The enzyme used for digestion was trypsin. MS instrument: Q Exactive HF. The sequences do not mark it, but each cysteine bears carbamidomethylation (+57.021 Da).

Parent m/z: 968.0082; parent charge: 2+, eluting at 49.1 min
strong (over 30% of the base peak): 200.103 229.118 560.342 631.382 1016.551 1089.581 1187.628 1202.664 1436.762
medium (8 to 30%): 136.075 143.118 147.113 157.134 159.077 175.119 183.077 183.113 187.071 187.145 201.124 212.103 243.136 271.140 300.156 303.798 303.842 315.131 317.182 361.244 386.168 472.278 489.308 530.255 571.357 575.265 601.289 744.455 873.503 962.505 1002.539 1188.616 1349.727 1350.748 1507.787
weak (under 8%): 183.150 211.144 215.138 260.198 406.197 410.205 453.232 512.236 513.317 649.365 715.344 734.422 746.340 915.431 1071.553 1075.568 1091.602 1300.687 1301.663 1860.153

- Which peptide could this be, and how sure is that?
  LDAQASFLSEELAAQTIK
Conf.: secure, 99%

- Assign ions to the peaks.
  1089.581: y10; 1202.664: y11; 1436.762: y13; 229.118: b2; 560.342: y5; 200.103: internal-AQ; 631.382: y6; 300.156: b3; 201.124: a2; 315.131: internal-DAQ; 489.308: y4; 361.244: y3; 1349.727: y12; 1507.787: y14; 386.168: internal-DAQA; 1002.539: y9; 472.278: y4-NH3; 873.503: y8; 243.136: internal-EL; 744.455: y7; 147.113: y1; 187.071: internal-DA; 187.145: internal-TI-CO; 271.140: internal-AQA; 159.077: internal-AS; 1071.553: y10-H2O; 715.344: b7-H2O; 260.198: y2; 410.205: b4-H2O; 215.138: internal-TI

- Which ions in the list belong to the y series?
  y1, y2, y3, y4, y5, y6, y7, y8, y9, y10, y11, y12, y13 and y14.

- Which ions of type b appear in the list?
  b2 and b3.